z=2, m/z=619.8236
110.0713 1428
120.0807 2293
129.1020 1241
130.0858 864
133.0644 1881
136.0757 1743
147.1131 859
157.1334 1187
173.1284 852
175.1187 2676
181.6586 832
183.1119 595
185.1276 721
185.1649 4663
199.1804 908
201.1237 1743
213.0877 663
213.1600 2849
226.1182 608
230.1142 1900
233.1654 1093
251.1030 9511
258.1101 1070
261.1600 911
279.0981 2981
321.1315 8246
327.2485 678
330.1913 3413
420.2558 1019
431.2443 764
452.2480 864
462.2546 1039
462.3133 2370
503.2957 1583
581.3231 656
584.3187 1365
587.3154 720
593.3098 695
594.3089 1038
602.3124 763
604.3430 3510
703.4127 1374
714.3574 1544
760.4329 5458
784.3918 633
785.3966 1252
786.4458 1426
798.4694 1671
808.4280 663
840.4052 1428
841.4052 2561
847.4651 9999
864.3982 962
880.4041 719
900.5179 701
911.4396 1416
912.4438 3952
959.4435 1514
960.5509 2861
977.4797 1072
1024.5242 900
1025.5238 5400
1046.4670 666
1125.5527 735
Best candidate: DYLSGVTSQLR
Probability: 99%
Modifications: none; Molecular formula: C53H87N15O19; Monoisotopic mass: 1237.6303 Da; Bonds covered: 7 of 10; From protein: Sec-independent protein translocase protein TatB (tatB, P9WG99); Protein positions: 42-52; Neutral mass: 1237.633 Da; Stretches of unproven order: D1-Y2, S8-L10
Labelled peaks: 847.4651 y8+, 251.1030 a2+, 760.4329 y7+, 604.3430 y5+, 279.0981 b2+, 960.5509 y9+, 175.1187 y1+, 136.0757 Y immonium, 503.2957 y4+, 703.4127 y6+, 587.3154 y5-NH3+

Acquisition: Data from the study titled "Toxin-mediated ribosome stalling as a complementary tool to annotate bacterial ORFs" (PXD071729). Origin (species): Mycobacterium tuberculosis H37Rv. Cleaved with trypsin. Instrument of acquisition: Orbitrap Eclipse.